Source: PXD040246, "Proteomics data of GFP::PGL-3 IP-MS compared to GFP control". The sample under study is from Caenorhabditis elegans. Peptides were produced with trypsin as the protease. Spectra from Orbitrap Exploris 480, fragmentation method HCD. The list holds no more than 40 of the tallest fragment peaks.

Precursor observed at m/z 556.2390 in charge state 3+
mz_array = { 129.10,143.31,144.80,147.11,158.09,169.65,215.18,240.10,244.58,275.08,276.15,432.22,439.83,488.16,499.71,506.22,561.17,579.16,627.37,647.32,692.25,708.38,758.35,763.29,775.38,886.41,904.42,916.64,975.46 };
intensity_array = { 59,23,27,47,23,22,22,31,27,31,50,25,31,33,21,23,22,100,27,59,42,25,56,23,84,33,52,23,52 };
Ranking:
- NC[Carbamidomethyl]SC[Carbamidomethyl]GLAEQEELEK [confident]
Mods: carbamidomethylation on C2 and carbamidomethylation on C4
Formula: C65H107N19O28S2
Error: -1.4 ppm
Bond coverage: 8 of 13
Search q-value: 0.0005
From protein: Anamorsin homolog (T20B12.7, P41847)
Protein positions: 177-190
Taxon: Caenorhabditis elegans
Precursor neutral mass: 1665.695 Da
Stretches of unproven order: N1-C2, S3-G5, E10-L12
Marked peaks: 147.11: y1, 276.15: y2, 647.32: y5, 775.38: y6, 904.42: y7, 975.46: y8, 275.08: b2, 579.16: b5, 692.25: b6, 763.29: b7, 129.10: y1-18, 758.35: y6-17, 886.41: y7-18